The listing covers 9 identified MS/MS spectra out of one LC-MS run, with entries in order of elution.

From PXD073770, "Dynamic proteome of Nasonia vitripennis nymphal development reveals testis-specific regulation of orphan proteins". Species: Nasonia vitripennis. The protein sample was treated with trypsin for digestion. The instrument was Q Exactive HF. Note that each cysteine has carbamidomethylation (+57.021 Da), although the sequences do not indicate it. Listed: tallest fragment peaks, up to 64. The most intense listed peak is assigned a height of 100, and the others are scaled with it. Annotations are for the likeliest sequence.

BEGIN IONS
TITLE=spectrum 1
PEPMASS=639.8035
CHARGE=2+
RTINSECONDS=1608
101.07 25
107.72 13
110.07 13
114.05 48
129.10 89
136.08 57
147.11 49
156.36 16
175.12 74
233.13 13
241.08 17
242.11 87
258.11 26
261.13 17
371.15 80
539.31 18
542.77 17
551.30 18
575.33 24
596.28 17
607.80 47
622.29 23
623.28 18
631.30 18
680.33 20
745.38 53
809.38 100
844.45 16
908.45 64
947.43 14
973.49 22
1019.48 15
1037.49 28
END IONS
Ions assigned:
* 175.12 = y1 +R
* 551.30 = y4 +TM(+15.99)K
* 680.33 = y5 +E
* 809.38 = y6 +E
* 908.45 = y7 +V
* 1037.49 = y8 +E
* 114.05 = b1 +(+42.01)-A
* 242.11 = b2 +Q
* 371.15 = b3 +E
* 745.38 = y6-64
* 844.45 = y7-64
* 973.49 = y8-64
* 1019.48 = y8-18
* 607.80 = parent-64(2+)
* 258.11 = internal-QE
* 101.07 = Q immonium
Possible sequences: {"(+42.01)-AQEVEETM(+15.99)KR": "99%"}

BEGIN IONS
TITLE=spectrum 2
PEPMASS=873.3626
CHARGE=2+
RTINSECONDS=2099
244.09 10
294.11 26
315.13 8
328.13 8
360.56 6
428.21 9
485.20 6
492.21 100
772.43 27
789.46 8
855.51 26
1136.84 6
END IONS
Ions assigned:
* 294.11 = y2 +M(+15.99)Q
* 492.21 = y4 +PT
* 244.09 = b3 +AGD
* 315.13 = b4 +A
* 428.21 = y4-64
Possible sequences: {"AGDATDISSSTTM(+15.99)PTM(+15.99)Q": "90%"}

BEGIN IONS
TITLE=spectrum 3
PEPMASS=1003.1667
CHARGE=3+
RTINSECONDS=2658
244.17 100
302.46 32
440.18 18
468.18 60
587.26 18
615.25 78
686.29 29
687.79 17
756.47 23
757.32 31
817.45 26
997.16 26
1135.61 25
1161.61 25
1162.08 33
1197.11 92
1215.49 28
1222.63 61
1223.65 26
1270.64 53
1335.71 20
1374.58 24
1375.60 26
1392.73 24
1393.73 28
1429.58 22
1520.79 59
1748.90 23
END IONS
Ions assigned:
* 244.17 = y2 +PK
* 756.47 = y6
* 1135.61 = y9 +YTD
* 1222.63 = y10 +S
* 1335.71 = y11 +L
* 1392.73 = y12 +G
* 1520.79 = y14 +GA
* 817.45 = y15(2+) +L
* 1748.90 = y16 +D
* 1161.61 = y22(2+)
* 1197.11 = y23(2+) +A
* 1270.64 = y24(2+) +F
* 468.18 = b4
* 615.25 = b5 +F
* 686.29 = b6 +A
* 757.32 = b7 +A
* 1374.58 = b13
* 687.79 = b13(2+)
* 997.16 = parent-18(3+)
* 1393.73 = y12 M+1
Possible sequences: {"SDQHFAATTNSVDLGAGLSYTDKQQKPK": "90%"}

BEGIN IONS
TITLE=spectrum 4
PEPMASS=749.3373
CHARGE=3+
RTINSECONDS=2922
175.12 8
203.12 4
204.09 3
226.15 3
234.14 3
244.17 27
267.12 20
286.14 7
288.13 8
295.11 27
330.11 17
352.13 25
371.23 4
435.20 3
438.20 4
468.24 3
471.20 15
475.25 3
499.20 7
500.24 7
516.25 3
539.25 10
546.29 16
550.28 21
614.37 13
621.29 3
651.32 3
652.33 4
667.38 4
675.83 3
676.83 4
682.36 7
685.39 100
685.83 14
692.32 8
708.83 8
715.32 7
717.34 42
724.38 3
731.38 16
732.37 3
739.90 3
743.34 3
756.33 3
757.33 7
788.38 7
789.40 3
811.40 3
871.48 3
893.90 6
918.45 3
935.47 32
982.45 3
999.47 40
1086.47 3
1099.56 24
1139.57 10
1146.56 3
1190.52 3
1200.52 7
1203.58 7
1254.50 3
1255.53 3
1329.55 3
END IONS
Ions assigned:
* 682.36 = y5
* 811.40 = y6 +E
* 1086.47 = y8 +CD
* 1200.52 = y9 +N
* 1329.55 = y10 +E
* 757.33 = y12(2+) +LA
* 893.90 = y14(2+) +CI
* 330.11 = b3-17
* 715.32 = b6-18
* 743.34 = parent-18(3+)
Possible sequences: {"QAM(+15.99)LCILAENCDEPM(+15.99)YKK": "90%"}

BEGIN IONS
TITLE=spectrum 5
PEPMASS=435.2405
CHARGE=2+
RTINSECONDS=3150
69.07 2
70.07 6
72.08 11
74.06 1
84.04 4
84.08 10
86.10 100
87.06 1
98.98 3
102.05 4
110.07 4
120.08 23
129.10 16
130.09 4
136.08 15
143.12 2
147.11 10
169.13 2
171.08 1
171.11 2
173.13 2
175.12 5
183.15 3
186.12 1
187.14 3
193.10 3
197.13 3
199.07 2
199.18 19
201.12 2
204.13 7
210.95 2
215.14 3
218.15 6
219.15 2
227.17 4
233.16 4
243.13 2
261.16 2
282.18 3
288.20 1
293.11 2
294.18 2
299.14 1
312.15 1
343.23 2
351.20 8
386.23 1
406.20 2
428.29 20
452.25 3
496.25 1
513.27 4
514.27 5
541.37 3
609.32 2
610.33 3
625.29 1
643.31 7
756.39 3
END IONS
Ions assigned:
* 147.11 = y1 +K
* 204.13 = y2 +G
* 351.20 = y3 +F
* 514.27 = y4 +Y
* 643.31 = y5 +E
* 756.39 = y6 +L
* 227.17 = b2 +IL
* 129.10 = y1-18
* 130.09 = y1-17
* 186.12 = y2-18
* 625.29 = y5-18
* 199.18 = a2
* 215.14 = internal-LE-28
* 243.13 = internal-LE
* 293.11 = internal-EY
* 406.20 = internal-LEY
* 84.04 = E-18 immonium
* 84.08 = K-17 immonium
* 86.10 = L/I immonium
* 102.05 = E immonium
* 120.08 = F immonium
* 136.08 = Y immonium
Possible sequences: {"ILEYFGK": "99%"}

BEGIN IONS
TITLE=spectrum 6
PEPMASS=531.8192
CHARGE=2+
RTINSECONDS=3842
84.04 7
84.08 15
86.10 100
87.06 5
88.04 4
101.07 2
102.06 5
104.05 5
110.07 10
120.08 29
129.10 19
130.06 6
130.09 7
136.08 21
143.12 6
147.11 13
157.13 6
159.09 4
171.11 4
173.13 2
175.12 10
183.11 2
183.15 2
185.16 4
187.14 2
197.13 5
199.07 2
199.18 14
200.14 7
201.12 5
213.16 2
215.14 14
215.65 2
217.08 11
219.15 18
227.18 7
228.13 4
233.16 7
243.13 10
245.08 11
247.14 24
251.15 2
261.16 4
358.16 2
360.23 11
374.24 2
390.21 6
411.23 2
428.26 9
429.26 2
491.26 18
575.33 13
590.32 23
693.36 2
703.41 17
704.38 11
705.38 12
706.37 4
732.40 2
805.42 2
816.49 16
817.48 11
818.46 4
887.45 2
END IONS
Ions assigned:
* 175.12 = y1 +R
* 390.21 = y4 +GAS
* 491.26 = y5 +T
* 590.32 = y6 +V
* 703.41 = y7 +L
* 816.49 = y8 +L
* 247.14 = b2 +VF
* 360.23 = b3 +L
* 219.15 = a2
* 173.13 = internal-VT-28
* 183.11 = internal-VT-18
* 185.16 = internal-LV-28
* 199.18 = internal-LL-28
* 201.12 = internal-VT
* 213.16 = internal-LV
* 227.18 = internal-LL
* 233.16 = internal-FL-28
* 261.16 = internal-FL
* 374.24 = internal-FLL
* 86.10 = L/I immonium
* 120.08 = F immonium
Possible sequences: {"VFLLVTGASR": "99%"}

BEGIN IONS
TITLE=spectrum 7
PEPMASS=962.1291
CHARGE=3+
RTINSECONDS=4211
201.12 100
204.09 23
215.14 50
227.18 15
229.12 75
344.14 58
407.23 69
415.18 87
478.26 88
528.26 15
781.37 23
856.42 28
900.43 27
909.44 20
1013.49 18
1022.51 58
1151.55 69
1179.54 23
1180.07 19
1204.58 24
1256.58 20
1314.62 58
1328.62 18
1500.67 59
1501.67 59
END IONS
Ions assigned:
* 407.23 = y3 +PYK
* 478.26 = y4 +A
* 781.37 = y7 +TSD
* 909.44 = y8 +Q
* 1022.51 = y9 +L
* 1151.55 = y10 +E
* 1314.62 = y11 +Y
* 1500.67 = y13 +GE
* 1328.62 = y23(2+)
* 229.12 = b2 +DI
* 344.14 = b3 +D
* 415.18 = b4 +A
* 528.26 = b5 +L
* 900.43 = b8 +EKD
* 1256.58 = b11 +LNE
* 201.12 = a2
* 1501.67 = y13 M+1
Possible sequences: {"DIDALEKDLNEKGEYELQTSDAPYK": "99%"}

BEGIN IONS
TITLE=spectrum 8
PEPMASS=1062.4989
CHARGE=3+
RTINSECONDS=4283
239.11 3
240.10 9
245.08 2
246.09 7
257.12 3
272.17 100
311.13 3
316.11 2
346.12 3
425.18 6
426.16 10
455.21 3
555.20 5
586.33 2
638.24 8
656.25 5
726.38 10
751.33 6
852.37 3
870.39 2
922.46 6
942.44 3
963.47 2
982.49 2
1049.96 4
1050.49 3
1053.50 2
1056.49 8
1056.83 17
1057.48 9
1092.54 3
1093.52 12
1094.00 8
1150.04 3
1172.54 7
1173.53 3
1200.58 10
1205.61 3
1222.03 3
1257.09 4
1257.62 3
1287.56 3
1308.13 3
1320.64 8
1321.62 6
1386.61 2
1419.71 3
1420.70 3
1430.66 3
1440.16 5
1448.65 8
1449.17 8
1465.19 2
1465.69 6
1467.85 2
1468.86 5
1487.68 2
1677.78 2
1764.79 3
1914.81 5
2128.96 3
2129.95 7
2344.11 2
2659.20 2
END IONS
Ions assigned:
* 272.17 = y2 +PR
* 726.38 = y6
* 942.44 = y8 +SE
* 1172.54 = y10 +TE
* 1287.56 = y11 +D
* 1386.61 = y12 +V
* 1487.68 = y13 +T
* 1093.52 = y19(2+)
* 1150.04 = y20(2+) +I
* 1200.58 = y21(2+) +T
* 1257.09 = y22(2+) +I
* 1465.19 = y26(2+)
* 257.12 = b2 +QQ
* 1053.50 = y9-18
* 239.11 = b2-18
* 240.10 = b2-17
* 311.13 = b3-17
* 425.18 = b4-18
* 426.16 = b4-17
* 555.20 = b5-17
* 656.25 = b6-17
* 870.39 = b8-17
* 982.49 = b9-18
* 1430.66 = b13-17
* 1222.03 = b22-17(2+)
* 1448.65 = b26-18(2+)
* 1449.17 = b26-17(2+)
* 1056.49 = parent-18(3+)
* 1056.83 = parent-17(3+)
* 245.08 = internal-DE
* 316.11 = internal-ADE
* 346.12 = internal-DET
* 455.21 = internal-PEID
* 1465.69 = y26(2+) M+1
Possible sequences: {"QQADETITISFNVNHTVDTESEPEIDPR": "90%"}

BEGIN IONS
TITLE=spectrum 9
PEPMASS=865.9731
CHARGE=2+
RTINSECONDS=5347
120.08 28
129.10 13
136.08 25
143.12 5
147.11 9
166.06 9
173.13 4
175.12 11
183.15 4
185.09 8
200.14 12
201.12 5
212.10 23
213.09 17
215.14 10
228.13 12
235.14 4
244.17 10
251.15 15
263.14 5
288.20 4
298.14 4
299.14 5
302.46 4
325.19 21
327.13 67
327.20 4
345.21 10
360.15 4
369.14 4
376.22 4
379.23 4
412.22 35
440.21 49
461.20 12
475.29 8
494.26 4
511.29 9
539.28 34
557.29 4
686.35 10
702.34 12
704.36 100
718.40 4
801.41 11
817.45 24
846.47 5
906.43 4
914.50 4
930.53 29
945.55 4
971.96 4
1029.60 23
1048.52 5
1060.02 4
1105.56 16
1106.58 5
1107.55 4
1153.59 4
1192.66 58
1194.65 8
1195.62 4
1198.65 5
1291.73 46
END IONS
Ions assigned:
* 147.11 = y1 +K
* 244.17 = y2 +P
* 345.21 = y3 +T
* 704.36 = y6 +PFD
* 817.45 = y7 +I
* 930.53 = y8 +L
* 1029.60 = y9 +V
* 1192.66 = y10 +Y
* 1291.73 = y11 +V
* 213.09 = b2 +DP
* 327.13 = b3 +N
* 440.21 = b4 +I
* 539.28 = b5 +V
* 702.34 = b6 +Y
* 801.41 = b7 +V
* 914.50 = b8 +L
* 129.10 = y1-18
* 327.20 = y3-18
* 686.35 = y6-18
* 185.09 = a2
* 299.14 = a3
* 412.22 = a4
* 511.29 = a5
* 200.14 = internal-NI-28
* 212.10 = internal-PN
* 228.13 = internal-NI
* 235.14 = internal-VY-28
* 263.14 = internal-VY
* 325.19 = internal-PNI
* 360.15 = internal-PFD
* 376.22 = internal-IVY
* 461.20 = internal-PFDT
* 475.29 = internal-IVYV
* 120.08 = F immonium
* 136.08 = Y immonium
Possible sequences: {"DPNIVYVLIPFDTPK": "99%"}